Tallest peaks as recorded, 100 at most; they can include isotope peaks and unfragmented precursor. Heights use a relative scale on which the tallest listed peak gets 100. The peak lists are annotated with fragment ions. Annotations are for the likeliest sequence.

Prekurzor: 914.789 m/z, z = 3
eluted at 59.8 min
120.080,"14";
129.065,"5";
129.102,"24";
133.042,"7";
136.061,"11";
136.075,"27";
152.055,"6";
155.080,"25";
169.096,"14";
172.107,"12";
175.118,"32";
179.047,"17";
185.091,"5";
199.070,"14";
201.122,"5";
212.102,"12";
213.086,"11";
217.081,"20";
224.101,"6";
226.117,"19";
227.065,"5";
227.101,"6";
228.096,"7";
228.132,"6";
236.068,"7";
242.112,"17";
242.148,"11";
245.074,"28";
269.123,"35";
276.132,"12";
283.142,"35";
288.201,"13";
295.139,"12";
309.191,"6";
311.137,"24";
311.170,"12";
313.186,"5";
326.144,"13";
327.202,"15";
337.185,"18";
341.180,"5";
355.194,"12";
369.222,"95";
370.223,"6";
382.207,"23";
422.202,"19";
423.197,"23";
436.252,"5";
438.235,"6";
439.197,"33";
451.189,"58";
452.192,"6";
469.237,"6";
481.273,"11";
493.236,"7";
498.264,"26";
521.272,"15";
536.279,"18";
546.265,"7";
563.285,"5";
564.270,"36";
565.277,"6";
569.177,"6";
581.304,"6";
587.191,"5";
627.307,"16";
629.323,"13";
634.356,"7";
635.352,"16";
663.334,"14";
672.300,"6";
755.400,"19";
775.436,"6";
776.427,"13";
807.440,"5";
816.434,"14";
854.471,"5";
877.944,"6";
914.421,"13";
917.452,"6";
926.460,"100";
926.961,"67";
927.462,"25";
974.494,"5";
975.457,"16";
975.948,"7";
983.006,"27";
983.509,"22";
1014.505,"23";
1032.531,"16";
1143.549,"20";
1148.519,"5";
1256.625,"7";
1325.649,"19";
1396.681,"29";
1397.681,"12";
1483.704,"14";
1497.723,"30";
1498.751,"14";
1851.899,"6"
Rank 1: no peptide assigned

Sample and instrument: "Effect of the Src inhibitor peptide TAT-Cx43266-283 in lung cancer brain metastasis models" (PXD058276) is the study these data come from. The sample material stems from Mus musculus. The sample: extract: phosphopeptides (titanium dioxide enrichment). The digest was prepared with trypsin. Measurements were performed with Q Exactive as the instrument.